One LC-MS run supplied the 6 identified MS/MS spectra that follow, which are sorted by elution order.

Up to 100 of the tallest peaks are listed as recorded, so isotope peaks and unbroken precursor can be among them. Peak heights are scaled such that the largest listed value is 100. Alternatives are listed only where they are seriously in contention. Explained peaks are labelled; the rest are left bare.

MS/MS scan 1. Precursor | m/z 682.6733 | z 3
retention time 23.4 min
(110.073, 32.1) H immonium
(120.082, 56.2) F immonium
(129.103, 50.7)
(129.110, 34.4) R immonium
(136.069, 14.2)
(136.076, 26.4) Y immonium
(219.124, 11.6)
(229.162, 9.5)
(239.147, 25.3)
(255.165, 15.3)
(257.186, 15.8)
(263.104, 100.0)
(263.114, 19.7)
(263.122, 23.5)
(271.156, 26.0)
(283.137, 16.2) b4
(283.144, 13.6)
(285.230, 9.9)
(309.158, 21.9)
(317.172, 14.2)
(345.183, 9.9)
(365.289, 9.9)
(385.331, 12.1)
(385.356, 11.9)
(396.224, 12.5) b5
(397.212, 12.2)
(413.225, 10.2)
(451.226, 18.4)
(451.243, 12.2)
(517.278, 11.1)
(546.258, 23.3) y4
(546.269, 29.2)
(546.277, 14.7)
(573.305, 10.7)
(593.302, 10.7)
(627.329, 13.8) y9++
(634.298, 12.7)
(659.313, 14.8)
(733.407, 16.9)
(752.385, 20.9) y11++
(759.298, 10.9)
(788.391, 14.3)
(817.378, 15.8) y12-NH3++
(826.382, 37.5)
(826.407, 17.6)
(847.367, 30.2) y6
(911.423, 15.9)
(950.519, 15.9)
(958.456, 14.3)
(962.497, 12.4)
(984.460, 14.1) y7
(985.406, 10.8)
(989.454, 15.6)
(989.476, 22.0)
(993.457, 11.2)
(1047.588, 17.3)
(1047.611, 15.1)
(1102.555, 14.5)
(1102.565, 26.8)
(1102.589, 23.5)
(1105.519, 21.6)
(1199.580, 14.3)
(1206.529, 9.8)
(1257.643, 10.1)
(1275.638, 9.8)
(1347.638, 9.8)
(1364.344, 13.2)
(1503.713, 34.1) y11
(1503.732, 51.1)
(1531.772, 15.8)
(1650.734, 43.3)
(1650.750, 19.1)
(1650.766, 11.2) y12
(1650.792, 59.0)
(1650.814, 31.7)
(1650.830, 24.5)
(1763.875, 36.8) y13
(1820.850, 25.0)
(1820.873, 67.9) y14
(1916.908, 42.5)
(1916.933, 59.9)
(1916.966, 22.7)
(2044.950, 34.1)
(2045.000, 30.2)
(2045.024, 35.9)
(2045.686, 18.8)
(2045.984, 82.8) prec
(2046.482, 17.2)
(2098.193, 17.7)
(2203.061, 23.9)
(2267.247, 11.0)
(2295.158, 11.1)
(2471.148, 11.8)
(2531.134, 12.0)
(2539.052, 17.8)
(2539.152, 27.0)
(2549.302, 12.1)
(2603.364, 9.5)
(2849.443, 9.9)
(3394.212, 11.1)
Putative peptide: AGPGLFSYIRHWDQNER
Posterior probability: 99%
Calculated monoisotopic mass: 2044.9868 Da; Precursor neutral mass: 2044.998 Da; Order not shown by the fragments: A1-P3, S7-Y8, I9-R10, W12-D13, Q14-R17

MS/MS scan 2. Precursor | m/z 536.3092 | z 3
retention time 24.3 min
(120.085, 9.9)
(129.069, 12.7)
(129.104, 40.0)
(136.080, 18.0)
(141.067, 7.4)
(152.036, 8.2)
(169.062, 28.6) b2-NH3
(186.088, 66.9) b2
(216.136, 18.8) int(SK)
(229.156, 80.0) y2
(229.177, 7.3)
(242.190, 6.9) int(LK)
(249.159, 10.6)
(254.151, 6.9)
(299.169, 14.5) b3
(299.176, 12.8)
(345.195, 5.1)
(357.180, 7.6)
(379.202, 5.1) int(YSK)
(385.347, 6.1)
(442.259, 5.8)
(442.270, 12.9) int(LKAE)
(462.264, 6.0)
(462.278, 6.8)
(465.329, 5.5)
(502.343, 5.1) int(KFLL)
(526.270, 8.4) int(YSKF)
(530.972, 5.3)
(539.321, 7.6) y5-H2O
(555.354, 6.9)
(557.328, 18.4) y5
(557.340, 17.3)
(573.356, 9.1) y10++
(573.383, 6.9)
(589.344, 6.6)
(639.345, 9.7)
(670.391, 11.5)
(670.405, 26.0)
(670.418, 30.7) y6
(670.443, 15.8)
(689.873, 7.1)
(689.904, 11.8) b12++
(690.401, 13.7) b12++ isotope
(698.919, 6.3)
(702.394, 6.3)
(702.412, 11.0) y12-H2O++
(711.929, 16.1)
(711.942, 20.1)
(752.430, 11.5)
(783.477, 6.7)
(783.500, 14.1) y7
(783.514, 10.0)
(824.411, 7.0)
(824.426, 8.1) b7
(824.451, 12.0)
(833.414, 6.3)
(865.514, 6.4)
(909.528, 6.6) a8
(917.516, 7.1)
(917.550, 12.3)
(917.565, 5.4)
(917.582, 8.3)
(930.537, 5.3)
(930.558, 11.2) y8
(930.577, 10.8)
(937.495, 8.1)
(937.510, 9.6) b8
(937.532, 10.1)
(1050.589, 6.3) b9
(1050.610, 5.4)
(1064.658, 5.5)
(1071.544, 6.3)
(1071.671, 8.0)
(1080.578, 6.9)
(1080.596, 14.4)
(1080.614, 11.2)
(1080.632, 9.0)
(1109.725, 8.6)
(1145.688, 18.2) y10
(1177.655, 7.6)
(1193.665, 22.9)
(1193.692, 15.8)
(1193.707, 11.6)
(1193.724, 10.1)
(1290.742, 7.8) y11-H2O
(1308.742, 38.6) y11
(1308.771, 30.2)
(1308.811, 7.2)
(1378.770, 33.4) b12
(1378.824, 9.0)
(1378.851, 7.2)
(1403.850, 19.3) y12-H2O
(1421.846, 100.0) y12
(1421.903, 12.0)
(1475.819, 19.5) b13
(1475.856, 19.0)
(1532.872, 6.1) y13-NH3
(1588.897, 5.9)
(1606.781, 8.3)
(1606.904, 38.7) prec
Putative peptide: GQLYSKFLLKAEPL
Posterior probability: 99%
Calculated monoisotopic mass: 1605.9130 Da; Precursor neutral mass: 1605.906 Da; Order not shown by the fragments: G1-Q2, S5-K6, K10-E12

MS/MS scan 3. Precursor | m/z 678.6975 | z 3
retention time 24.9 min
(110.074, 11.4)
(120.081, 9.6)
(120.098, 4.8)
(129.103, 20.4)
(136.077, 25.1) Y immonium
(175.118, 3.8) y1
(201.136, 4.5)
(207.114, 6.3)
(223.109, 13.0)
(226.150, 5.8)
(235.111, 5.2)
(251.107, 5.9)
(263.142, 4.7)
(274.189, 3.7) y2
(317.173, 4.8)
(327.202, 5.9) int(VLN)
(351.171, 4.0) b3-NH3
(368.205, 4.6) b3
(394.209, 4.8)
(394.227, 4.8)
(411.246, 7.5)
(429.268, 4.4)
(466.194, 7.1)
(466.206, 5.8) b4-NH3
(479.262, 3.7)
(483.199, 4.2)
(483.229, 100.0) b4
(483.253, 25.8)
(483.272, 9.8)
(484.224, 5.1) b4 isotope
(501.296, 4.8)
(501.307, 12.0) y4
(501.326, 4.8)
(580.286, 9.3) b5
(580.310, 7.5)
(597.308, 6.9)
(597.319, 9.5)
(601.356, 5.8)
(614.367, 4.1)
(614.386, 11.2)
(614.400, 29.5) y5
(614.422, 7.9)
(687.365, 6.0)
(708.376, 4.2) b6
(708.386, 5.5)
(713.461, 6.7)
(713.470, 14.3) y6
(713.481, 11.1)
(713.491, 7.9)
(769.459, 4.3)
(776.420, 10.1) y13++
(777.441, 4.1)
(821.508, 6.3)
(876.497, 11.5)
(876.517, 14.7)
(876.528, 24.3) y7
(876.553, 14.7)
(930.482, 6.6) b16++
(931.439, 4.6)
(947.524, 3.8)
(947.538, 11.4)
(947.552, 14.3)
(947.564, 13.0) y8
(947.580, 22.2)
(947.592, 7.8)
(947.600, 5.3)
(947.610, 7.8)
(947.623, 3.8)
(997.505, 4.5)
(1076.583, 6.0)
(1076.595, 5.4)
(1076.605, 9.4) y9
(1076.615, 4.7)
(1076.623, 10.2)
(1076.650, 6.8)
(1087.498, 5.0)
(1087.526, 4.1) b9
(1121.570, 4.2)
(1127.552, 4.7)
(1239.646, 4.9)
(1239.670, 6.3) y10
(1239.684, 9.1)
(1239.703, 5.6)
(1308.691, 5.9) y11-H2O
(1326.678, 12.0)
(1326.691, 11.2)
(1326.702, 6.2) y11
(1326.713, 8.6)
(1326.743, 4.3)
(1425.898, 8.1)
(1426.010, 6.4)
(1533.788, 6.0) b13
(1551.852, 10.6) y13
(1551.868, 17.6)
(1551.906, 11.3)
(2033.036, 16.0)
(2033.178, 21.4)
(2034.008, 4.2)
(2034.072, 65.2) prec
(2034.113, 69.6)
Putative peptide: RPNDPKSYEAYVLNIVR
Posterior probability: 99%
Calculated monoisotopic mass: 2033.0694 Da; Precursor neutral mass: 2033.071 Da; Order not shown by the fragments: R1-N3, N14-I15

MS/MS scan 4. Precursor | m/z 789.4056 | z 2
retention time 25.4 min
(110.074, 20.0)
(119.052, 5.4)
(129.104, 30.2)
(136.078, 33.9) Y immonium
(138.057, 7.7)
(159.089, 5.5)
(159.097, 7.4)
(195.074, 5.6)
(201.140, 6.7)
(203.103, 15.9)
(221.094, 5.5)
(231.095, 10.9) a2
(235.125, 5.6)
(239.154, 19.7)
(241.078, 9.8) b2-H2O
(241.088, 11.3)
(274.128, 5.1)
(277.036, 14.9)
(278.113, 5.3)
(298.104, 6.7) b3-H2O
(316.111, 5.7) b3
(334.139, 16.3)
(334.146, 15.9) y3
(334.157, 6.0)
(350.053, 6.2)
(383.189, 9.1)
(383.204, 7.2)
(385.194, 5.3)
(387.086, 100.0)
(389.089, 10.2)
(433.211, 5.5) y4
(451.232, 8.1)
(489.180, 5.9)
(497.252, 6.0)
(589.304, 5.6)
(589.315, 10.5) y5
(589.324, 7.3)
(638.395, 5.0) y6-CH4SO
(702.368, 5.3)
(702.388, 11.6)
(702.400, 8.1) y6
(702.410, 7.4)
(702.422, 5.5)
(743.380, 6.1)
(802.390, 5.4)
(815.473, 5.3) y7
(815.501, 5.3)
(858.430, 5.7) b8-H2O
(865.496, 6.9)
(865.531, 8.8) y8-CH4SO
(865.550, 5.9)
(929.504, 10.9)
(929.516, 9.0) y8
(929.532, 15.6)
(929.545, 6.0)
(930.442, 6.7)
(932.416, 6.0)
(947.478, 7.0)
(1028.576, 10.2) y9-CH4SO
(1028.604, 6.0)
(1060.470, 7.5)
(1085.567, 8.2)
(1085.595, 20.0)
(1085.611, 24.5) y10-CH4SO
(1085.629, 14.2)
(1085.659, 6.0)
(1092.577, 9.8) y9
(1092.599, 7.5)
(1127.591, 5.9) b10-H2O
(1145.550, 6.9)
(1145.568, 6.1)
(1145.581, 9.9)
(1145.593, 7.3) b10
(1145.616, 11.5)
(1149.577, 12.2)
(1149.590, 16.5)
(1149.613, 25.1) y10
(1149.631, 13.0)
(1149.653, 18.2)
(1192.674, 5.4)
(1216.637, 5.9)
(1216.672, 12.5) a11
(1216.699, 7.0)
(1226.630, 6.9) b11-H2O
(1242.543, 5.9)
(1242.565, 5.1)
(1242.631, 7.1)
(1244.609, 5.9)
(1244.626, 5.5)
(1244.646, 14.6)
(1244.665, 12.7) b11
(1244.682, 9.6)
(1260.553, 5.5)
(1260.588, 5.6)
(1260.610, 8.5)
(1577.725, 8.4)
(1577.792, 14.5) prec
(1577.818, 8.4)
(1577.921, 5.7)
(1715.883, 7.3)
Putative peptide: EEGIGYNIIRVPM(+15.99)A
Posterior probability: 99%
Calculated monoisotopic mass: 1576.7919 Da; Precursor neutral mass: 1576.797 Da; Order not shown by the fragments: E1-G3, P12-A14

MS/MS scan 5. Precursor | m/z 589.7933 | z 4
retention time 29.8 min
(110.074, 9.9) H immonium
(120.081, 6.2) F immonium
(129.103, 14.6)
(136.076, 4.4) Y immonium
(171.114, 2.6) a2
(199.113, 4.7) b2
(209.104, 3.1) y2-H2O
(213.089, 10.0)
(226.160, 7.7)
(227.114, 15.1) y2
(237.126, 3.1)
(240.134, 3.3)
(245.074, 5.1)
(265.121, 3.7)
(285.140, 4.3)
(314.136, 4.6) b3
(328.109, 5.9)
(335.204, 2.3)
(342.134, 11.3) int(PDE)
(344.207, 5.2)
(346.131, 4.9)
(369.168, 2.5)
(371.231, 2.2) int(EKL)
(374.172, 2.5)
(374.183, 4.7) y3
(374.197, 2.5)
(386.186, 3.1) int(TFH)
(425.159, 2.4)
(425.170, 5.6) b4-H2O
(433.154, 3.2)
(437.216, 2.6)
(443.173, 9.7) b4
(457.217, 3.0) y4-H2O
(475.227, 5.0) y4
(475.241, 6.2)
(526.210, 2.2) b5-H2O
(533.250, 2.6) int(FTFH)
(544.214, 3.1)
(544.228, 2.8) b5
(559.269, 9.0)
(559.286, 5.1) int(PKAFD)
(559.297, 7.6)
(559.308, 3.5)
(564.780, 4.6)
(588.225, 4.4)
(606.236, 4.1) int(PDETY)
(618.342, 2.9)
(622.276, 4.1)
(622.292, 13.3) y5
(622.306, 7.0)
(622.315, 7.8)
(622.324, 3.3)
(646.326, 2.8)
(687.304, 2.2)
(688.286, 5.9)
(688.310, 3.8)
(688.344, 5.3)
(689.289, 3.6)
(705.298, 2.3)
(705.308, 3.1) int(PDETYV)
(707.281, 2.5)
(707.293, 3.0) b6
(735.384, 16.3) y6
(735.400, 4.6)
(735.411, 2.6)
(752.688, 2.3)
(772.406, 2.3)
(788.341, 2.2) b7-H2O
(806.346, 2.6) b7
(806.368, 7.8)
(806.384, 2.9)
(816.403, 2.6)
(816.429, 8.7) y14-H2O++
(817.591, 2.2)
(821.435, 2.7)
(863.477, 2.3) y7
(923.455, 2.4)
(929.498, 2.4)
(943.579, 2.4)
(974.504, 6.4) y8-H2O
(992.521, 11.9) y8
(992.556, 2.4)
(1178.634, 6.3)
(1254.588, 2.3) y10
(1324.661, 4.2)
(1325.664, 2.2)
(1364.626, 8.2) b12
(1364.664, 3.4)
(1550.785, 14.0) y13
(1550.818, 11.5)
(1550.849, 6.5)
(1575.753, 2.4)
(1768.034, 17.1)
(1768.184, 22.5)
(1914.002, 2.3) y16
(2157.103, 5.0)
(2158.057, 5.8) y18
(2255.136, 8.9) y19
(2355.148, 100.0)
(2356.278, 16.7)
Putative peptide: TPDETYVPKAFDEKLFTFHA
Posterior probability: 99%
Calculated monoisotopic mass: 2355.1423 Da; Precursor neutral mass: 2355.144 Da; Order not shown by the fragments: P8-A10, F11-D12, H19-A20

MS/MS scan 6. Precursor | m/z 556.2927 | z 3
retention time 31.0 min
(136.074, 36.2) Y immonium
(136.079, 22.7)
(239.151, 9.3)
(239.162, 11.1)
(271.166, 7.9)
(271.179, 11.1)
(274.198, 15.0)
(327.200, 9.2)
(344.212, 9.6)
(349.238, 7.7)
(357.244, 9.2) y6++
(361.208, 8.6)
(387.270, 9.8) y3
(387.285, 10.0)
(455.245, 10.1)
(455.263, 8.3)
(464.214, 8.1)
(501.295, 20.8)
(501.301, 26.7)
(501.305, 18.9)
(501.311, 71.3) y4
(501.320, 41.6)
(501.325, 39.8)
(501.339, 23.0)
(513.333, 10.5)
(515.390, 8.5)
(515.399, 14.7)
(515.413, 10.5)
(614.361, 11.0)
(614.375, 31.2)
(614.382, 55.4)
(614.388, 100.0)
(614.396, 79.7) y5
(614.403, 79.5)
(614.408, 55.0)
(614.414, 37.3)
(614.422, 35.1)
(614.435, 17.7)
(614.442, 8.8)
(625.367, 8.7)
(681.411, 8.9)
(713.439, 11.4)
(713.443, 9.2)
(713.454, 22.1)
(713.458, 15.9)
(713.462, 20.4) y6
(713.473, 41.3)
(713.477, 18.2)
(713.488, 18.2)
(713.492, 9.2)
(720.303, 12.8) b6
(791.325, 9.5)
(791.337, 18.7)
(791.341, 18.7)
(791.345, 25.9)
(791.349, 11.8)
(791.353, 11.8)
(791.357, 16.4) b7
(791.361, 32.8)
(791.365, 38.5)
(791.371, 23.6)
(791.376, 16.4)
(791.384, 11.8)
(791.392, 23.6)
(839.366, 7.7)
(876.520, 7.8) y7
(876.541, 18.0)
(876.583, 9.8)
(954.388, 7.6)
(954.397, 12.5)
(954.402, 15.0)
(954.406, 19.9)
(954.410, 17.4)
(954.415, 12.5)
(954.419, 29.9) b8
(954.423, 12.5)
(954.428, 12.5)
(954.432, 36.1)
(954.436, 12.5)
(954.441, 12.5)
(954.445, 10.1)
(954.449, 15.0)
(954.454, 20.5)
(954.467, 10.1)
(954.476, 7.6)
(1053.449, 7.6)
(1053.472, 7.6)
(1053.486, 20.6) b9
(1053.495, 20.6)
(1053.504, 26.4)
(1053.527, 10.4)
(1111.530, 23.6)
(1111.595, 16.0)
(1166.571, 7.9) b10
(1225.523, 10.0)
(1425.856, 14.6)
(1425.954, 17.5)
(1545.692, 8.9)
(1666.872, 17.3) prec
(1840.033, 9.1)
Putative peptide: DPKSYEAYVLNIVR
Posterior probability: 99%
Calculated monoisotopic mass: 1665.8726 Da; Precursor neutral mass: 1665.856 Da; Order not shown by the fragments: D1-E6, I12-R14

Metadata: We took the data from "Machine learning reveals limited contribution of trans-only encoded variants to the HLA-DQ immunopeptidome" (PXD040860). Sample from Homo sapiens. Sample conditions: run type: fraction series; strain: IHW09072; material: HLA-homozygous B lymphoblastoid cells; medium: RPMI with 15% fetal bovine serum and sodium pyruvate; extract: HLA-DQ-bound peptides (SPVL3 antibody affinity eluate); fraction: RP-HPLC fraction 24. Protease digestion: not performed. The instrument used was TripleTOF 5600.